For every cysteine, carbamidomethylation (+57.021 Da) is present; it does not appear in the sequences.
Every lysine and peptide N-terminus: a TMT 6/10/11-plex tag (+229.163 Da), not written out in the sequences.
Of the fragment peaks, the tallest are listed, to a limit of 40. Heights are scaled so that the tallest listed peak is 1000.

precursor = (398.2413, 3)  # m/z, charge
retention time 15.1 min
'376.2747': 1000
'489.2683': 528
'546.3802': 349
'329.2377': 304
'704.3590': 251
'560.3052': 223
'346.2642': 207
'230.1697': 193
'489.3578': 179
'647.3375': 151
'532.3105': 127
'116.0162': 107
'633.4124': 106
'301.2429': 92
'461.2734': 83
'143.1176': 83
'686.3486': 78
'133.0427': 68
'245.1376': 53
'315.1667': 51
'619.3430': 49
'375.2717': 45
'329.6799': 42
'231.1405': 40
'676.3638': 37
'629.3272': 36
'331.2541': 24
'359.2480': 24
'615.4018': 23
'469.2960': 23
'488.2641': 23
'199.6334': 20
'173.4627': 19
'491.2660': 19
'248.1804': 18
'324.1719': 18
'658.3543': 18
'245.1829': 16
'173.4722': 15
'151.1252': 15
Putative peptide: VCASGLK, probability 99%
Molecular formula: C46[13C]8H95N11[15N]2O14S | Error: -2.6 ppm | Intensity explained: 82% | Backbone bonds with an ion: 6 of 6 | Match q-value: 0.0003
Ion assignments:
m/z 376.27: y(1)
m/z 489.36: y(2)
m/z 245.18: y(2)^2
m/z 546.38: y(3)
m/z 633.41: y(4)
m/z 329.24: b(1)
m/z 489.27: b(2)
m/z 560.31: b(3)
m/z 647.34: b(4)
m/z 704.36: b(5)
m/z 359.25: y(1)-NH3
m/z 615.40: y(4)-H2O
m/z 629.33: b(4)-H2O
m/z 686.35: b(5)-H2O
m/z 301.24: a(1)
m/z 461.27: a(2)
m/z 532.31: a(3)
m/z 619.34: a(4)
m/z 676.36: a(5)
m/z 133.04: imm C(cam)
m/z 230.17: whole tag

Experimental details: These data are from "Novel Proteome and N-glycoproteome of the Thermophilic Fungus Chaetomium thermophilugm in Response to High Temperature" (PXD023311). Organism: Thermochaetoides thermophila. Sample details: strain: CGMCC 3.17990; material: mycelium; medium: CCM medium; time: 3 days growth; temperature: 30, 50 and 55 °C mixed in one TMT set; fraction: 1. The enzyme used for digestion was trypsin. Setup: Q Exactive Plus, HCD.